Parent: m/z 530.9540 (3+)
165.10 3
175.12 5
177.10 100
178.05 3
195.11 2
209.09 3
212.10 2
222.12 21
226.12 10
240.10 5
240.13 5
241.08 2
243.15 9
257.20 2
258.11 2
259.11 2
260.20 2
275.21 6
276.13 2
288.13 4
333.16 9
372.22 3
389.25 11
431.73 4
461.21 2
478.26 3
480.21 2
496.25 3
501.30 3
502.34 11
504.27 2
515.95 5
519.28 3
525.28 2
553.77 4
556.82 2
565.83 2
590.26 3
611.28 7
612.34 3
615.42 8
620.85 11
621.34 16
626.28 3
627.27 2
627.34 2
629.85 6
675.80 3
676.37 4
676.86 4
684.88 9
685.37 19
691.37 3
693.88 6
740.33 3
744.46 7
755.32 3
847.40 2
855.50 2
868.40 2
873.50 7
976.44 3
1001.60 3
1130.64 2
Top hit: (cam)-FQQEKEELINKK
Estimated probability: 85%
Also possible: anything else (15%)
Modifications: carbamidomethylation on the N-terminus
Theoretical neutral mass: 1589.8413 Da
Error: -0.7 ppm
Intensity explained: 68%
Neutral mass: 1589.840 Da
Order not fixed by the main ion series: none
Fragment matches: a1 (177.10), y11-NH3 2+ (685.37), y10-NH3 2+ (621.34), y3 (389.25), y10-H2O 2+ (620.85), y4 (502.34), internal-NK (243.15), b2 (333.16), y11-H2O 2+ (684.88), y5 (615.42), y6 (744.46), y7 (873.50), y2 (275.21), y10 2+ (629.85), y11 2+ (693.88), internal-QE-H2O (240.10), y8 2+ (501.30), b7 (976.44), y3-NH3 (372.22), b4 (590.26), y8 (1001.60), b3 (461.21), y9-H2O 2+ (556.82), b6 (847.40), y9 (1130.64), y9 2+ (565.83), y7-H2O (855.50), y2-H2O (257.20), precursor-NH3 3+ (525.28), internal-QE (258.11), b7-NH3 2+ (480.21)

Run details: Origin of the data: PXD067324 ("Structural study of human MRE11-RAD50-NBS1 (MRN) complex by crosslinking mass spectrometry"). The sample was prepared from Homo sapiens. Crosslinking mass spectrometry of purified recombinant human MRE11-RAD50-NBS1 (MRN) complex bound to DNA in the presence of ATM, to support cryo-EM structural models of DNA end sensing. One crosslinked gel sample was injected twice with two stepped collision energy settings. Experimental condition: material: purified recombinant MRN complex with ATM and DNA; strain: Expi293F (expression host); treatment: BS3 crosslinking with 80 bp dsDNA, ATP and ATM; extract: in-gel trypsin digest. Digestion enzyme: trypsin. The measurements were made on Orbitrap Exploris 480. Fragments with a clear isotope pattern were recalculated as singly charged ions.